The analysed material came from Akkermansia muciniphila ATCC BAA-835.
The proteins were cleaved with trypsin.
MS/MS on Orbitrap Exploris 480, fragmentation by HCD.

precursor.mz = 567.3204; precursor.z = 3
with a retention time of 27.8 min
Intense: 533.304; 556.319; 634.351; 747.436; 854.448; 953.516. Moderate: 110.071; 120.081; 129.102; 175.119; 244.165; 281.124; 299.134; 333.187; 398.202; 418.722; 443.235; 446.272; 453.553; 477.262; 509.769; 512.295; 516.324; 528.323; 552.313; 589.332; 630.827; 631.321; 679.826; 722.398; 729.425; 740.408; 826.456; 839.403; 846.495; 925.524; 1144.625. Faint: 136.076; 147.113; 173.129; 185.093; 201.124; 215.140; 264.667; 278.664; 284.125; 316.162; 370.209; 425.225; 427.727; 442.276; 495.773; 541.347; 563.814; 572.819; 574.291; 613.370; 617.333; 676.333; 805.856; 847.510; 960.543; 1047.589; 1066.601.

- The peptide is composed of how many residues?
  Length: 16 residues.

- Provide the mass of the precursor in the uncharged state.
  By the relation M = (m/z − 1.00728) × 3, M is 1698.939 Da.

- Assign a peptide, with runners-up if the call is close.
  1. RANTIPSNVLTSISAR 0.99

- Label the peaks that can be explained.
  [(634.351, "y6"), (556.319, "b5"), (854.448, "b8"), (747.436, "y7"), (533.304, "y5"), (953.516, "b9"), (477.262, "b9++"), (443.235, "b4"), (299.134, "int. PSN"), (925.524, "a9"), (528.323, "a5"), (446.272, "y4"), (281.124, "int. PSN-H2O"), (740.408, "b7"), (729.425, "y7-H2O"), (333.187, "y3"), (175.119, "y1"), (1144.625, "y11"), (398.202, "int. PSNV"), (722.398, "b7-H2O"), (846.495, "y8"), (826.456, "a8"), (418.722, "b8-H2O++"), (960.543, "y9"), (572.819, "y11++"), (427.727, "b8++"), (316.162, "y3-NH3"), (173.129, "int. SI-CO"), (201.124, "int. SI"), (1066.601, "b10"), (563.814, "y11-H2O++"), (278.664, "b5++"), (185.093, "int. PS"), (215.140, "int. TI"), (425.225, "b4-H2O")]

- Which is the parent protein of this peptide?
  Alanine racemase (Amuc_1850, B2UN53), residues 346 to 361.

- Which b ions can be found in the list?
  b4, b5, b7, b8, b9 and b10.

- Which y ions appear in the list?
  y1, y3, y4, y5, y6, y7, y8, y9 and y11.

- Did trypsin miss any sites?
  missed=1; after R1.